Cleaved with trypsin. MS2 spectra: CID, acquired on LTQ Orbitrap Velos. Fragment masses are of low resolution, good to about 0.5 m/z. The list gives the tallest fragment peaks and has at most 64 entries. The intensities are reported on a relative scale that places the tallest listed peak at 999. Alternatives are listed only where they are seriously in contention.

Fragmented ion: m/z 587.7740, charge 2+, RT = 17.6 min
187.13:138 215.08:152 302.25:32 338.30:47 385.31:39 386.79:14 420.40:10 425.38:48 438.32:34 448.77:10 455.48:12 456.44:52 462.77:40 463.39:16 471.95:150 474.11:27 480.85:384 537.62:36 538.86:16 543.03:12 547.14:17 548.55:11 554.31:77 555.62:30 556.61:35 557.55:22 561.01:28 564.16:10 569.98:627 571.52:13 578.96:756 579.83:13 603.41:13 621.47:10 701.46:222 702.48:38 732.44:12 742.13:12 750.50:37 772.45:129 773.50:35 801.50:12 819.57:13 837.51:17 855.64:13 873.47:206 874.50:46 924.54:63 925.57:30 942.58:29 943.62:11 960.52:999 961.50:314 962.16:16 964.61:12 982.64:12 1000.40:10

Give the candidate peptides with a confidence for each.
TLSTAM(ox)ESYR [99%]

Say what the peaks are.
338.30  y2
425.38  y3
554.31  y4
701.46  y5
772.45  y6
873.47  y7
960.52  y8
480.85  y8++
215.08  b2
302.25  b3
750.50  b7
942.58  y8-H2O
471.95  y8-H2O++
385.31  b4-H2O
456.44  b5-H2O
187.13  a2
578.96  parent-H2O++
702.48  y5 13C
773.50  y6 13C
874.50  y7 13C
943.62  y8-H2O 13C
961.50  y8 13C

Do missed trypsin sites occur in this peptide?
No missed sites.